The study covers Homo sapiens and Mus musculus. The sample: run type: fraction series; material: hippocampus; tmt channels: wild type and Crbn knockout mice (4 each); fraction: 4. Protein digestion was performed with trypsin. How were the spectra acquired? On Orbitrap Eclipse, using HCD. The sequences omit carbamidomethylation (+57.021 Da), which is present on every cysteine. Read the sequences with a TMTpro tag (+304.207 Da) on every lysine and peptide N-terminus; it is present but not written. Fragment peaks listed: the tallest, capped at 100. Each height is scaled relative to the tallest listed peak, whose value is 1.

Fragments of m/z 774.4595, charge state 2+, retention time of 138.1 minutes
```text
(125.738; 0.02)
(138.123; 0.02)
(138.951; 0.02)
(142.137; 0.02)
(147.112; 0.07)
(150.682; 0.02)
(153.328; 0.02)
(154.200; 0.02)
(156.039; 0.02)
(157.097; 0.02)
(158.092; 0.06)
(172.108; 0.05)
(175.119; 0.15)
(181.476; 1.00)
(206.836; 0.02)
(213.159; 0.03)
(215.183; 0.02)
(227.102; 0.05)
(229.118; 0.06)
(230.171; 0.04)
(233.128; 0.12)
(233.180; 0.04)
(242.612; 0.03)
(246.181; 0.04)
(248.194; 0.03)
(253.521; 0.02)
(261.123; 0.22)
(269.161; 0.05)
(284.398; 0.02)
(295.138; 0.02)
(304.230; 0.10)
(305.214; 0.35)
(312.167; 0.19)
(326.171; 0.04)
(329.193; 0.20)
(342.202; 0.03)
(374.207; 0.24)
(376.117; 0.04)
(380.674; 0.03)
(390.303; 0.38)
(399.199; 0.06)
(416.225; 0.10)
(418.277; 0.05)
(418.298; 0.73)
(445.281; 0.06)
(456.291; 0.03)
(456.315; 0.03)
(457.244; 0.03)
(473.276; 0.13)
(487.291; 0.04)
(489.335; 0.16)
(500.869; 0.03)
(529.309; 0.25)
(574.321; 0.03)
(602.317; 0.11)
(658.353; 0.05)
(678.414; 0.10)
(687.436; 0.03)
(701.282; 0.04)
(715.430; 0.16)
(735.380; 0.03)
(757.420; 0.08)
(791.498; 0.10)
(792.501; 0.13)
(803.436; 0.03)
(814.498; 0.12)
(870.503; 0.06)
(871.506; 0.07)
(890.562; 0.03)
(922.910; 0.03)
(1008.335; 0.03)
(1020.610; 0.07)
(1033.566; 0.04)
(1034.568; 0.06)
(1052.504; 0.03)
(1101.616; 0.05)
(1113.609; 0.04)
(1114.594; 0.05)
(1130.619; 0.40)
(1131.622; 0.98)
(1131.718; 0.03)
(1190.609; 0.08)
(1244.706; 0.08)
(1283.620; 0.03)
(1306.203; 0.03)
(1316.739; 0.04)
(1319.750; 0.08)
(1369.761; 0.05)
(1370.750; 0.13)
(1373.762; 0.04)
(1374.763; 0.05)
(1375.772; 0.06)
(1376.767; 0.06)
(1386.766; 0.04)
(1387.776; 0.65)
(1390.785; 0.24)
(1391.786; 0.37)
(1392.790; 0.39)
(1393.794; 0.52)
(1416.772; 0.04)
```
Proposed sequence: LPYLVELSPGR (very strong, 99%)
Theoretical neutral mass: 1546.9044 Da; Precursor error: +0.1 ppm; Cleavages seen: 9 of 10; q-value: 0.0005; Observed mass: 1546.904 Da; Order not fixed by the main ion series: P9-G10
Identified fragments: y1-NH3 = 158.092, y1 = 175.119, tag ion = 305.214, y3-NH3 = 312.167, y3 = 329.193, LVE internal = 342.202, PYL internal = 374.207, a1 = 390.303, y4-NH3 = 399.199, y4 = 416.225, b1 = 418.298, PYLV internal = 473.276, y5 = 529.309, PYLVE internal = 602.317, y6 = 658.353, b3 = 678.414, y7 = 757.420, b4 = 791.498, y8 = 870.503, b5 = 890.562, y9 = 1033.566, y10 = 1130.619